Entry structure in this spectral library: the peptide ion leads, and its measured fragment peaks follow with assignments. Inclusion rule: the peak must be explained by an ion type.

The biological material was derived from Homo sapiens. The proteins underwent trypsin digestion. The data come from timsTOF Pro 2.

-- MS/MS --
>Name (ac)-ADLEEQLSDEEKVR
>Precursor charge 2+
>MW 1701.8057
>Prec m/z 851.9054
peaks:
1. 342.164  21 = b3
2. 471.205  14 = b4
3. 660.358  22 = y5
4. 728.312  17 = b6
5. 737.870  28 = y12^2
6. 775.394  15 = y6
7. 841.400  15 = b7
8. 862.421  106 = y7
9. 975.512  85 = y8
10. 1103.567  31 = y9
11. 1232.611  25 = y10
12. 1589.771  30 = y13
13. 1702.801  1000 = precursor
Est. probability: 0.99